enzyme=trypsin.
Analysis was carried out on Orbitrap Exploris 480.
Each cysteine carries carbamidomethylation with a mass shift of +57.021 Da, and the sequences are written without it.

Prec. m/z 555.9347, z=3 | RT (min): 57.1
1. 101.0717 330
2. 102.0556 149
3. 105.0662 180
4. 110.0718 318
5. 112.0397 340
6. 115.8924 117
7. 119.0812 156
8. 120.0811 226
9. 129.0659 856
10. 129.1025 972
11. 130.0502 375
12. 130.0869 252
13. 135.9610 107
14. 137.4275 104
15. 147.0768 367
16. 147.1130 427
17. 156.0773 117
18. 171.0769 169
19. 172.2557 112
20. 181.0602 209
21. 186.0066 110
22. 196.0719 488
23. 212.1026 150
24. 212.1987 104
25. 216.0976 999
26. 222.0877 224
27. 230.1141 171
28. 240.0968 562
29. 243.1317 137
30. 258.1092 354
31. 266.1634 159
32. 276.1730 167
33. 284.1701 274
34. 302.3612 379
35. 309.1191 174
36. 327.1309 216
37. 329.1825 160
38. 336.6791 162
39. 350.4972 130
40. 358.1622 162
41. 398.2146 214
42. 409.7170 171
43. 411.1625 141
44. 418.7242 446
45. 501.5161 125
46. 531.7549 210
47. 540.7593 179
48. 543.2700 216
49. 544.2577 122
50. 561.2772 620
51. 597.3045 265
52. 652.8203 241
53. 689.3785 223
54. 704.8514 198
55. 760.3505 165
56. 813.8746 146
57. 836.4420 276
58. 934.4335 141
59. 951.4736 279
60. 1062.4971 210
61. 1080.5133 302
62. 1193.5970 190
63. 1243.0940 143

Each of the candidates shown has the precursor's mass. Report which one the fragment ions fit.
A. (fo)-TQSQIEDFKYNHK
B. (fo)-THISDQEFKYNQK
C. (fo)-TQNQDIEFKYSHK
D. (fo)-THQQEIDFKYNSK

It's A: (fo)-TQSQIEDFKYNHK.

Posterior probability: 0.90
Annotation: [(101.07, "Imm-Q"), (102.06, "a1"), (110.07, "Imm-H"), (120.08, "Imm-F"), (129.10, "y1-H2O"), (130.05, "b1"), (130.09, "y1-NH3"), (147.11, "y1"), (216.10, "QS internal"), (230.11, "a2"), (240.10, "b2-H2O"), (258.11, "b2"), (266.16, "y2-H2O"), (276.17, "FK internal"), (284.17, "y2"), (327.13, "b3-H2O"), (329.18, "SQI internal"), (336.68, "y5-NH3^2"), (358.16, "IED internal"), (398.21, "y3"), (418.72, "y6^2"), (531.75, "y8-H2O^2"), (540.76, "y8^2"), (543.27, "y4-H2O"), (544.26, "y4-NH3"), (561.28, "y4"), (597.30, "y9^2"), (652.82, "y10-NH3^2"), (689.38, "y5"), (704.85, "y11^2"), (760.35, "b12^2"), (836.44, "y6"), (934.43, "y7-NH3"), (951.47, "y7"), (1062.50, "y8-H2O"), (1080.51, "y8"), (1193.60, "y9")]